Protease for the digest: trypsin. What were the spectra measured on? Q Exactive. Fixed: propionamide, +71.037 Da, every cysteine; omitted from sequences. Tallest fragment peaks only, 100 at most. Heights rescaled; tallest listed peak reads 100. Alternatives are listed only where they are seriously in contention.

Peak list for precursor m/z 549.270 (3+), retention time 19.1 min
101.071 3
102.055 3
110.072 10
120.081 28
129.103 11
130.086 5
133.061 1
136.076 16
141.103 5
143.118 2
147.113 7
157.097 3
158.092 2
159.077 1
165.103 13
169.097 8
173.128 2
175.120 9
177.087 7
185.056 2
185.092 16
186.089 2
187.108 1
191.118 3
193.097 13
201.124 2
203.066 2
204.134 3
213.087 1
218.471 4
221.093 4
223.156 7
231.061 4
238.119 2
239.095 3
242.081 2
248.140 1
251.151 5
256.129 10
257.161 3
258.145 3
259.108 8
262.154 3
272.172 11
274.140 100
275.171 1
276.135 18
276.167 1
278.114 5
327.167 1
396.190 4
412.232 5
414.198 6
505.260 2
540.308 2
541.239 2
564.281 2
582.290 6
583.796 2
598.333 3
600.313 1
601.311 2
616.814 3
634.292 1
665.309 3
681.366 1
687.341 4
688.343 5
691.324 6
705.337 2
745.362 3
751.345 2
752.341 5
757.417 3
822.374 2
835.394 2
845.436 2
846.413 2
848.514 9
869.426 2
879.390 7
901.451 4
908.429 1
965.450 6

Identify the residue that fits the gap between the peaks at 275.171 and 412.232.
The gap amounts to 137.061; the matching residue is histidine (H) at residue mass 137.059.

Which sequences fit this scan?
PASASPAVGYM[+15.9949]SVHQK (confidence 99%)

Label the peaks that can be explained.
101.071 [imm(Q)] | 110.072 [imm(H)] | 129.103 [y1-H2O+] | 130.086 [y1-NH3+] | 136.076 [imm(Y)] | 141.103 [a2+] | 147.113 [y1+] | 169.097 [b2+] | 238.119 [b3-H2O+] | 256.129 [b3+] | 257.161 [y2-H2O+] | 258.145 [y2-NH3+] | 275.171 [y2+] | 327.167 [b4+] | 396.190 [b5-H2O+] | 412.232 [y3+] | 414.198 [b5+] | 564.281 [b7-H2O+] | 582.290 [b7+] | 598.333 [y5+] | 616.814 [y11++] | 681.366 [b8+] | 745.362 [y6+] | 901.451 [b10+] | 908.429 [y7+] | 965.450 [y8+]